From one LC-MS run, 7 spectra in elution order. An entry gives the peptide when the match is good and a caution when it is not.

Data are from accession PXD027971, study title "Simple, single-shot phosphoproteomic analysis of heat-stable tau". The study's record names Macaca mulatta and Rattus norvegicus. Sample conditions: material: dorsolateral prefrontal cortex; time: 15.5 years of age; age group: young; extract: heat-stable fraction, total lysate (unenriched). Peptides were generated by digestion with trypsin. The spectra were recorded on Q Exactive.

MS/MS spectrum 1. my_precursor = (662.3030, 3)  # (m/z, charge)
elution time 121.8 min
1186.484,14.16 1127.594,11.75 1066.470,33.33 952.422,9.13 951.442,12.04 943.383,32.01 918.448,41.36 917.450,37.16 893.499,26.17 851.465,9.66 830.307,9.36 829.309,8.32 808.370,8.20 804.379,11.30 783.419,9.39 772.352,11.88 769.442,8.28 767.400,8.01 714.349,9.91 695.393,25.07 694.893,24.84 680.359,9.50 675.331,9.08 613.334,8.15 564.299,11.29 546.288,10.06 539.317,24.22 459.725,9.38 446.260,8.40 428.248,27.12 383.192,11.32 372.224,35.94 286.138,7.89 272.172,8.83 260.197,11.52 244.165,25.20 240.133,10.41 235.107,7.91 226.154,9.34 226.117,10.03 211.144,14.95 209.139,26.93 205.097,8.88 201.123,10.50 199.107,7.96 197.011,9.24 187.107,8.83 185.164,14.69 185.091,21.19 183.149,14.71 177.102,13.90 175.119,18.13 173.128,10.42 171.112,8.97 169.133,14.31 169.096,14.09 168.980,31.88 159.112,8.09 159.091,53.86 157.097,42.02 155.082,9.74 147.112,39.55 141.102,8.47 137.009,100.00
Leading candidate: SPWASDFKDFQ[Deamidated]ESSPQK
Reliability: 99%
Chemical formula: C89H125N21O31
Calculated mass: 1983.8850 Da
Mass error: +1.1 ppm
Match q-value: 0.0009
Order not fixed by the main ion series: S1-P2, W3-A4, S5-K8, P15-Q16
Labelled peaks:
1186.484,14.16(unknown) 1127.594,11.75(unknown) 1066.470,33.33(y9) 952.422,9.13(unknown) 951.442,12.04(y8) 943.383,32.01(unknown) 918.448,41.36(unknown) 917.450,37.16(unknown) 893.499,26.17(unknown) 851.465,9.66(unknown) 830.307,9.36(unknown) 829.309,8.32(unknown) 808.370,8.20(unknown) 804.379,11.30(y7) 783.419,9.39(unknown) 772.352,11.88(y13++) 769.442,8.28(unknown) 767.400,8.01(unknown) 714.349,9.91(unknown) 695.393,25.07(unknown) 694.893,24.84(unknown) 680.359,9.50(unknown) 675.331,9.08(y6) 613.334,8.15(unknown) 564.299,11.29(unknown) 546.288,10.06(y5) 539.317,24.22(unknown) 459.725,9.38(unknown) 446.260,8.40(unknown) 428.248,27.12(unknown) 383.192,11.32(unknown) 372.224,35.94(y3) 286.138,7.89(unknown) 272.172,8.83(unknown) 260.197,11.52(unknown) 244.165,25.20(unknown) 240.133,10.41(unknown) 235.107,7.91(unknown) 226.154,9.34(unknown) 226.117,10.03(unknown) 211.144,14.95(unknown) 209.139,26.93(unknown) 205.097,8.88(unknown) 201.123,10.50(unknown) 199.107,7.96(unknown) 197.011,9.24(unknown) 187.107,8.83(unknown) 185.164,14.69(unknown) 185.091,21.19(b2) 183.149,14.71(unknown) 177.102,13.90(unknown) 175.119,18.13(unknown) 173.128,10.42(unknown) 171.112,8.97(unknown) 169.133,14.31(unknown) 169.096,14.09(unknown) 168.980,31.88(unknown) 159.112,8.09(unknown) 159.091,53.86(Imm-W) 157.097,42.02(a2) 155.082,9.74(unknown) 147.112,39.55(y1) 141.102,8.47(unknown) 137.009,100.00(unknown)

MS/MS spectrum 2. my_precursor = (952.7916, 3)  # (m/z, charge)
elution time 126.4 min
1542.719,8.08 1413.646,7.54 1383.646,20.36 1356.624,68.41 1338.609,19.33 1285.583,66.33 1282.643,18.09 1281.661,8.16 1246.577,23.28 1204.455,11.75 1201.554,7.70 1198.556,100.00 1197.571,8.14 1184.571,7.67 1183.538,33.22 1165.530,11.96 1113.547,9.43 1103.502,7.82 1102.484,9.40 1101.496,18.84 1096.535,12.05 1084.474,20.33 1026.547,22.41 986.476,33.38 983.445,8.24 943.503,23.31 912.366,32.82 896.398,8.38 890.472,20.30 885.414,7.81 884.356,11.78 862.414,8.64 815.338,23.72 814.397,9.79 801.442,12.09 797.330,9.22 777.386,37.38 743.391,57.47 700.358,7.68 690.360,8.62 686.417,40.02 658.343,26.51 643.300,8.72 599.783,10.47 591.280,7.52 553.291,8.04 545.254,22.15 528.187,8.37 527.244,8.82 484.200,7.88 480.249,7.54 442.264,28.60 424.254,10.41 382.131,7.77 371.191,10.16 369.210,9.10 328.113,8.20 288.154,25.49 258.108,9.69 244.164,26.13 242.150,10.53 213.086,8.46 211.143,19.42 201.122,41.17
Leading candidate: SLSPDDAESLSVLSVASPDTANQ[Deamidated]EPTPK
Reliability: 80%
Competing matches: SLSPDDAESLSVLSVASPDTAN[Deamidated]QEPTPK - 20%
Localization is not certain.
Labelled peaks (top candidate):
1542.719,8.08(y15) 1413.646,7.54(unknown) 1383.646,20.36(b14-H2O) 1356.624,68.41(y13) 1338.609,19.33(y13-H2O) 1285.583,66.33(y12) 1282.643,18.09(unknown) 1281.661,8.16(unknown) 1246.577,23.28(unknown) 1204.455,11.75(unknown) 1201.554,7.70(b12) 1198.556,100.00(y11) 1197.571,8.14(unknown) 1184.571,7.67(unknown) 1183.538,33.22(b12-H2O) 1165.530,11.96(unknown) 1113.547,9.43(unknown) 1103.502,7.82(unknown) 1102.484,9.40(b11) 1101.496,18.84(y10) 1096.535,12.05(unknown) 1084.474,20.33(b11-H2O) 1026.547,22.41(unknown) 986.476,33.38(y9) 983.445,8.24(unknown) 943.503,23.31(unknown) 912.366,32.82(unknown) 896.398,8.38(unknown) 890.472,20.30(unknown) 885.414,7.81(unknown) 884.356,11.78(b9-H2O) 862.414,8.64(unknown) 815.338,23.72(b8) 814.397,9.79(y7) 801.442,12.09(unknown) 797.330,9.22(b8-H2O) 777.386,37.38(unknown) 743.391,57.47(unknown) 700.358,7.68(unknown) 690.360,8.62(unknown) 686.417,40.02(unknown) 658.343,26.51(unknown) 643.300,8.72(y12++) 599.783,10.47(y11++) 591.280,7.52(unknown) 553.291,8.04(y5-H2O) 545.254,22.15(unknown) 528.187,8.37(unknown) 527.244,8.82(unknown) 484.200,7.88(unknown) 480.249,7.54(unknown) 442.264,28.60(y4) 424.254,10.41(y4-H2O) 382.131,7.77(unknown) 371.191,10.16(unknown) 369.210,9.10(unknown) 328.113,8.20(internal-PDD) 288.154,25.49(b3) 258.108,9.69(unknown) 244.164,26.13(y2) 242.150,10.53(unknown) 213.086,8.46(internal-PD) 211.143,19.42(unknown) 201.122,41.17(b2)

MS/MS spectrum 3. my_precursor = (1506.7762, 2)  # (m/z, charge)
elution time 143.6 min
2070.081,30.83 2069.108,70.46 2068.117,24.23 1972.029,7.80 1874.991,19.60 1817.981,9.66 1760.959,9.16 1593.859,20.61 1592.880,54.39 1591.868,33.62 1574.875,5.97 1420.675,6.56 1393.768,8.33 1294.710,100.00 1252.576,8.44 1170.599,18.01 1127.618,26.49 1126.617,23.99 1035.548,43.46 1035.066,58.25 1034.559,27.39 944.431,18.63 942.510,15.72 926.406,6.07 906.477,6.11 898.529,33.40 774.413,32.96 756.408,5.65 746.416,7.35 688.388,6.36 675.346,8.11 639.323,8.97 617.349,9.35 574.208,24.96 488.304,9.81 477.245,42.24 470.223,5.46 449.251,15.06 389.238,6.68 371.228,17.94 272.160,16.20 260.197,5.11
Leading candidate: SLAVSEGQGDPPGGPAPTVPAPMPLAEVELK as its M+1 isotope
Reliability: 90%
Chemical formula: C133H215N33O44S
Calculated mass: 3010.5321 Da
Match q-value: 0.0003
Order not fixed by the main ion series: S1-A3, S5-D10, P11-G14, P15-A16, P17-T18, P20-A21, P22-M23, P24-L25, L30-K31
Labelled peaks:
2070.081,30.83(unknown) 2069.108,70.46(y21 isotope) 2068.117,24.23(y21) 1972.029,7.80(unknown) 1874.991,19.60(unknown) 1817.981,9.66(unknown) 1760.959,9.16(unknown) 1593.859,20.61(unknown) 1592.880,54.39(y15 isotope) 1591.868,33.62(y15) 1574.875,5.97(unknown) 1420.675,6.56(b16) 1393.768,8.33(y13) 1294.710,100.00(y12) 1252.576,8.44(b14) 1170.599,18.01(unknown) 1127.618,26.49(y10 isotope) 1126.617,23.99(y10) 1035.548,43.46(unknown) 1035.066,58.25(y21++ isotope) 1034.559,27.39(y21++) 944.431,18.63(b10) 942.510,15.72(unknown) 926.406,6.07(b10-H2O) 906.477,6.11(unknown) 898.529,33.40(y8) 774.413,32.96(unknown) 756.408,5.65(unknown) 746.416,7.35(unknown) 688.388,6.36(y6) 675.346,8.11(unknown) 639.323,8.97(unknown) 617.349,9.35(y5) 574.208,24.96(unknown) 488.304,9.81(y4) 477.245,42.24(internal-PPGGPA) 470.223,5.46(unknown) 449.251,15.06(unknown) 389.238,6.68(y3) 371.228,17.94(b4) 272.160,16.20(b3) 260.197,5.11(y2)

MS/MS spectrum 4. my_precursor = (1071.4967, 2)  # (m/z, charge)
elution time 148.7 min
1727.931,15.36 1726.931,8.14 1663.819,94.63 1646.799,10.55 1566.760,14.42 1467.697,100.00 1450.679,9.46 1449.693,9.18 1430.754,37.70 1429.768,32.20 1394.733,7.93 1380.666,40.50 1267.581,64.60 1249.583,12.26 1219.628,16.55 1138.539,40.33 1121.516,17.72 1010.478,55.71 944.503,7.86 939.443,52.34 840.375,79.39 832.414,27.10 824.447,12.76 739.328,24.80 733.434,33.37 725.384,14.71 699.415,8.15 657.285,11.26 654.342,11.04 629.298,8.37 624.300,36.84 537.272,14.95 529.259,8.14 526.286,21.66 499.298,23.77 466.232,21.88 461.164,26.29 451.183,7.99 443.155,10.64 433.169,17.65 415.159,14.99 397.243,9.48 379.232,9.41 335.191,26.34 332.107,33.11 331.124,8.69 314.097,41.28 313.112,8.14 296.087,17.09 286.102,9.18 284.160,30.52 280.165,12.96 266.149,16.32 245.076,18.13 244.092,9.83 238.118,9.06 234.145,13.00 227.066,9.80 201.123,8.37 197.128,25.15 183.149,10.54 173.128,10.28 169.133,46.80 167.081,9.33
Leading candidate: Q[Deamidated]DSFPVSLEQAVTDSAMTSK
Reliability: 99%
Chemical formula: C90H144N22O36S
Calculated mass: 2140.9834 Da
Mass error: -2.1 ppm
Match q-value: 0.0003
Order not fixed by the main ion series: Q1-D2, S19-K20
Labelled peaks:
1727.931,15.36(unknown) 1726.931,8.14(unknown) 1663.819,94.63(y16) 1646.799,10.55(y16-NH3) 1566.760,14.42(y15) 1467.697,100.00(y14) 1450.679,9.46(y14-NH3) 1449.693,9.18(y14-H2O) 1430.754,37.70(unknown) 1429.768,32.20(unknown) 1394.733,7.93(unknown) 1380.666,40.50(y13) 1267.581,64.60(y12) 1249.583,12.26(unknown) 1219.628,16.55(unknown) 1138.539,40.33(y11) 1121.516,17.72(y11-NH3) 1010.478,55.71(y10) 944.503,7.86(unknown) 939.443,52.34(y9) 840.375,79.39(y8) 832.414,27.10(y16++) 824.447,12.76(unknown) 739.328,24.80(y7) 733.434,33.37(unknown) 725.384,14.71(unknown) 699.415,8.15(unknown) 657.285,11.26(b6-H2O) 654.342,11.04(internal-PVSLEQ) 629.298,8.37(unknown) 624.300,36.84(y6) 537.272,14.95(y5) 529.259,8.14(unknown) 526.286,21.66(internal-PVSLE) 499.298,23.77(unknown) 466.232,21.88(y4) 461.164,26.29(b4-H2O) 451.183,7.99(unknown) 443.155,10.64(unknown) 433.169,17.65(unknown) 415.159,14.99(unknown) 397.243,9.48(internal-PVSL) 379.232,9.41(unknown) 335.191,26.34(y3) 332.107,33.11(b3) 331.124,8.69(unknown) 314.097,41.28(b3-H2O) 313.112,8.14(unknown) 296.087,17.09(unknown) 286.102,9.18(unknown) 284.160,30.52(internal-PVS) 280.165,12.96(unknown) 266.149,16.32(internal-PVS-H2O) 245.076,18.13(b2) 244.092,9.83(unknown) 238.118,9.06(unknown) 234.145,13.00(y2) 227.066,9.80(b2-H2O) 201.123,8.37(internal-SL) 197.128,25.15(internal-PV) 183.149,10.54(unknown) 173.128,10.28(internal-SL-CO) 169.133,46.80(internal-PV-CO) 167.081,9.33(unknown)

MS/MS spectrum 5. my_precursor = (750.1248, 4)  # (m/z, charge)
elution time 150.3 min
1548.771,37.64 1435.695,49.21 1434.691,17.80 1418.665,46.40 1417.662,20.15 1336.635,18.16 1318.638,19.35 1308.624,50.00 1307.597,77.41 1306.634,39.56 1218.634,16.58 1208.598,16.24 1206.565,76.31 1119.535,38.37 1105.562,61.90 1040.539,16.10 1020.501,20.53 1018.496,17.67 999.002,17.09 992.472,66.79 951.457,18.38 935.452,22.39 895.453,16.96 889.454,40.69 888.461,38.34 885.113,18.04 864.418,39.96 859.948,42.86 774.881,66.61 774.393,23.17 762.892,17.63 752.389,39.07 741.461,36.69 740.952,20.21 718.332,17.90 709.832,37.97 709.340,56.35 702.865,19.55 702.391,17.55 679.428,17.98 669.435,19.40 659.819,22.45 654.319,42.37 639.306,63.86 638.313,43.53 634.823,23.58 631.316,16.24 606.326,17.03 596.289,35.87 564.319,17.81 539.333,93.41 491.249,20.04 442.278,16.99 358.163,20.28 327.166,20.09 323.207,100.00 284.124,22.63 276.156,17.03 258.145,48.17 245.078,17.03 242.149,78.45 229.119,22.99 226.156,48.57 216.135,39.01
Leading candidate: ESKPPKPADEEAGIIQTSTEHIFSEQ[Deamidated]K
Reliability: 90%
Chemical formula: C130H205N33O48
Calculated mass: 2996.4615 Da
Mass error: +2.9 ppm
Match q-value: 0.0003
Order not fixed by the main ion series: S2-K3, P4-E11, F23-E25, Q26-K27
Labelled peaks:
1548.771,37.64(y13) 1435.695,49.21(y12) 1434.691,17.80(y26++) 1418.665,46.40(y12-NH3) 1417.662,20.15(y12-H2O) 1336.635,18.16(b13) 1318.638,19.35(b13-H2O) 1308.624,50.00(unknown) 1307.597,77.41(y11) 1306.634,39.56(unknown) 1218.634,16.58(unknown) 1208.598,16.24(b11) 1206.565,76.31(y10) 1119.535,38.37(y9) 1105.562,61.90(unknown) 1040.539,16.10(unknown) 1020.501,20.53(unknown) 1018.496,17.67(y8) 999.002,17.09(unknown) 992.472,66.79(unknown) 951.457,18.38(y17-NH3++) 935.452,22.39(unknown) 895.453,16.96(y16++) 889.454,40.69(y7) 888.461,38.34(unknown) 885.113,18.04(y24+++) 864.418,39.96(unknown) 859.948,42.86(y15++) 774.881,66.61(y13++) 774.393,23.17(unknown) 762.892,17.63(unknown) 752.389,39.07(y6) 741.461,36.69(unknown) 740.952,20.21(unknown) 718.332,17.90(y12++) 709.832,37.97(y12-NH3++) 709.340,56.35(y12-H2O++) 702.865,19.55(unknown) 702.391,17.55(unknown) 679.428,17.98(unknown) 669.435,19.40(unknown) 659.819,22.45(b13-H2O++) 654.319,42.37(y11++) 639.306,63.86(y5) 638.313,43.53(unknown) 634.823,23.58(unknown) 631.316,16.24(b12-H2O++) 606.326,17.03(internal-PPKPAD) 596.289,35.87(b11-NH3++) 564.319,17.81(unknown) 539.333,93.41(unknown) 491.249,20.04(unknown) 442.278,16.99(unknown) 358.163,20.28(unknown) 327.166,20.09(b3-H2O) 323.207,100.00(unknown) 284.124,22.63(internal-PAD) 276.156,17.03(y2) 258.145,48.17(y2-H2O) 245.078,17.03(internal-DE) 242.149,78.45(unknown) 229.119,22.99(unknown) 226.156,48.57(internal-KP) 216.135,39.01(internal-SK)

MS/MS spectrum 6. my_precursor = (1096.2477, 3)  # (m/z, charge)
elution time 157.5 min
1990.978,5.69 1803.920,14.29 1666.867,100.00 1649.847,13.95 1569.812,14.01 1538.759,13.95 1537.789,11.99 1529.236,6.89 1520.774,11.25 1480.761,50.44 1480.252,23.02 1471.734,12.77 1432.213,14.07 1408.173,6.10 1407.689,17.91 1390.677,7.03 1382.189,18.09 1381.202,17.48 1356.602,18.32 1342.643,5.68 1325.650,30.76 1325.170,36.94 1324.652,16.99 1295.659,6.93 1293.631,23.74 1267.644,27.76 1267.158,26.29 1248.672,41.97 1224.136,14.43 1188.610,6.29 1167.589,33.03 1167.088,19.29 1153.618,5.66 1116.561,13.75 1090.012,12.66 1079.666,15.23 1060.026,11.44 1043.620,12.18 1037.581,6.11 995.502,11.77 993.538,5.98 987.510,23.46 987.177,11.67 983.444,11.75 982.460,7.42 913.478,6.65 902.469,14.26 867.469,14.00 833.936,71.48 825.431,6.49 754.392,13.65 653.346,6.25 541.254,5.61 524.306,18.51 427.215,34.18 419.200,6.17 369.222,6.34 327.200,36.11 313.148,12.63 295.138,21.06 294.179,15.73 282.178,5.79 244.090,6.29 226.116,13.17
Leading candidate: IVNPTLDSLTLEWHPPSHPNGILTEYTLK as its M+1 isotope
Reliability: 99%
Chemical formula: C151H233N37O45
Calculated mass: 3284.7081 Da
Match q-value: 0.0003
Organism: Macaca mulatta
Order not fixed by the main ion series: I1-N3, P4-T5, S8-L9, P16-H18, P19-N20, G21-I22, Y26-K29
Labelled peaks:
1990.978,5.69(unknown) 1803.920,14.29(y16) 1666.867,100.00(y15) 1649.847,13.95(y15-NH3) 1569.812,14.01(y14) 1538.759,13.95(unknown) 1537.789,11.99(unknown) 1529.236,6.89(unknown) 1520.774,11.25(unknown) 1480.761,50.44(y26++ isotope) 1480.252,23.02(y26++) 1471.734,12.77(y26-NH3++) 1432.213,14.07(unknown) 1408.173,6.10(unknown) 1407.689,17.91(unknown) 1390.677,7.03(unknown) 1382.189,18.09(unknown) 1381.202,17.48(y24++) 1356.602,18.32(unknown) 1342.643,5.68(unknown) 1325.650,30.76(unknown) 1325.170,36.94(unknown) 1324.652,16.99(y23++) 1295.659,6.93(unknown) 1293.631,23.74(unknown) 1267.644,27.76(unknown) 1267.158,26.29(y22++) 1248.672,41.97(y11) 1224.136,14.43(unknown) 1188.610,6.29(unknown) 1167.589,33.03(y20++ isotope) 1167.088,19.29(y20++) 1153.618,5.66(unknown) 1116.561,13.75(y19++) 1090.012,12.66(unknown) 1079.666,15.23(unknown) 1060.026,11.44(y18++) 1043.620,12.18(unknown) 1037.581,6.11(y9) 995.502,11.77(y17++) 993.538,5.98(unknown) 987.510,23.46(unknown) 987.177,11.67(unknown) 983.444,11.75(unknown) 982.460,7.42(unknown) 913.478,6.65(unknown) 902.469,14.26(y16++) 867.469,14.00(y7) 833.936,71.48(y15++) 825.431,6.49(y15-NH3++) 754.392,13.65(y6) 653.346,6.25(y5) 541.254,5.61(unknown) 524.306,18.51(y4) 427.215,34.18(internal-PTLD) 419.200,6.17(internal-HPPS) 369.222,6.34(unknown) 327.200,36.11(b3) 313.148,12.63(internal-NPT) 295.138,21.06(internal-NPT-H2O) 294.179,15.73(unknown) 282.178,5.79(unknown) 244.090,6.29(unknown) 226.116,13.17(unknown)

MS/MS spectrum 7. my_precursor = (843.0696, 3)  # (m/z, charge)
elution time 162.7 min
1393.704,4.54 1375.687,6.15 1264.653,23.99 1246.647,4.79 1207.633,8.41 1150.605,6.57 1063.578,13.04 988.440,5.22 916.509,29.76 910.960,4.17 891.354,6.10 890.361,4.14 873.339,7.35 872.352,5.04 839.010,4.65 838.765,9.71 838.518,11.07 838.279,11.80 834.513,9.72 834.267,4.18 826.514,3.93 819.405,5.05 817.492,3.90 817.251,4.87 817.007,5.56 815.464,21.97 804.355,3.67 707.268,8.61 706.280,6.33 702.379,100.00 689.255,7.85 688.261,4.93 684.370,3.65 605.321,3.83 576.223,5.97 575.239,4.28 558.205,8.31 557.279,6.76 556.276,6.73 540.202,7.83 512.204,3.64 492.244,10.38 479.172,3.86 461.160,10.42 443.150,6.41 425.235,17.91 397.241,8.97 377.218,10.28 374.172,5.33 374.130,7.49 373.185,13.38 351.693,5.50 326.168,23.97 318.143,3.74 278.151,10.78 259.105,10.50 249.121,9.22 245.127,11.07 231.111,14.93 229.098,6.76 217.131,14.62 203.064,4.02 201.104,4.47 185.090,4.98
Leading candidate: QFDSPMPSPFQGGSFTLPLDVMK as its M+1 isotope
Reliability: 45%
Competing matches: QFDSPMPSPFQ[Deamidated]GGSFTLPLDVMK - 25%; Q[Deamidated]FDSPMPSPFQGGSFTLPLDVMK - 20%
Labelled peaks (top candidate):
1393.704,4.54(unknown) 1375.687,6.15(y13-NH3) 1264.653,23.99(y12) 1246.647,4.79(y12-H2O) 1207.633,8.41(y11) 1150.605,6.57(y10) 1063.578,13.04(y9) 988.440,5.22(unknown) 916.509,29.76(y8) 910.960,4.17(y17++) 891.354,6.10(unknown) 890.361,4.14(b8) 873.339,7.35(b8-NH3) 872.352,5.04(b8-H2O) 839.010,4.65(unknown) 838.765,9.71(unknown) 838.518,11.07(unknown) 838.279,11.80(unknown) 834.513,9.72(unknown) 834.267,4.18(unknown) 826.514,3.93(unknown) 819.405,5.05(unknown) 817.492,3.90(unknown) 817.251,4.87(unknown) 817.007,5.56(unknown) 815.464,21.97(y7) 804.355,3.67(unknown) 707.268,8.61(unknown) 706.280,6.33(b6) 702.379,100.00(y6) 689.255,7.85(b6-NH3) 688.261,4.93(b6-H2O) 684.370,3.65(y6-H2O) 605.321,3.83(y5) 576.223,5.97(unknown) 575.239,4.28(b5) 558.205,8.31(unknown) 557.279,6.76(internal-PLDVM isotope) 556.276,6.73(internal-PLDVM) 540.202,7.83(unknown) 512.204,3.64(unknown) 492.244,10.38(y4) 479.172,3.86(unknown) 461.160,10.42(b4-NH3) 443.150,6.41(unknown) 425.235,17.91(internal-PLDV) 397.241,8.97(unknown) 377.218,10.28(y3) 374.172,5.33(unknown) 374.130,7.49(b3-NH3) 373.185,13.38(internal-PFQ) 351.693,5.50(y6++) 326.168,23.97(internal-PLD) 318.143,3.74(unknown) 278.151,10.78(y2) 259.105,10.50(b2-NH3) 249.121,9.22(internal-FT) 245.127,11.07(internal-PF) 231.111,14.93(internal-FT-H2O) 229.098,6.76(internal-PM) 217.131,14.62(internal-PF-CO) 203.064,4.02(internal-DS) 201.104,4.47(internal-PM-CO) 185.090,4.98(internal-SP)